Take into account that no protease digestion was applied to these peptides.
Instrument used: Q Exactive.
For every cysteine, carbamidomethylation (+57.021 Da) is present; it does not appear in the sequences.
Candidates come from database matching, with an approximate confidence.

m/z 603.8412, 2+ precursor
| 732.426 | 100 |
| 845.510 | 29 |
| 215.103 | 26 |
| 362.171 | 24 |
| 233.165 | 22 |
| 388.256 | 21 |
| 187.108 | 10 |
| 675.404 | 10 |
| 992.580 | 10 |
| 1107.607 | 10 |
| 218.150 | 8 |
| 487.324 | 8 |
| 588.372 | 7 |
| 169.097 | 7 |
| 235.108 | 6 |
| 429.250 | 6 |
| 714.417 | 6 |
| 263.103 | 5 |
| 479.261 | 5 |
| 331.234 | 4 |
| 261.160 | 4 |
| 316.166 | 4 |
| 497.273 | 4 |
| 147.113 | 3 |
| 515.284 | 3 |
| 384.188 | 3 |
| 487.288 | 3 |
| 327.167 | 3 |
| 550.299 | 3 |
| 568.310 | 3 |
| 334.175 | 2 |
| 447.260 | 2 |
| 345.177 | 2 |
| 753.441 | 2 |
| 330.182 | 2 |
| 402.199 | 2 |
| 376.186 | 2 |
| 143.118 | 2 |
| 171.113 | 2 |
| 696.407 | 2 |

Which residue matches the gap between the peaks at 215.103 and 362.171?
The match is phenylalanine (F): gap 147.068, residue mass 147.068.

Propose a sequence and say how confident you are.
VDFIGSTVGLAK
ID confidence: 99%

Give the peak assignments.
143.12 [internal IG-28], 147.11 [y1], 171.11 [internal IG], 187.11 [a2], 215.10 [b2], 218.15 [y2], 233.17 [internal FI-28], 235.11 [internal DF-28], 261.16 [internal FI], 263.10 [internal DF], 331.23 [y3], 334.18 [a3], 345.18 [internal GSTV], 362.17 [b3], 376.19 [internal DFI], 388.26 [y4], 487.32 [y5], 588.37 [y6], 675.40 [y7], 714.42 [y8-18], 732.43 [y8], 845.51 [y9], 992.58 [y10], 1107.61 [y11]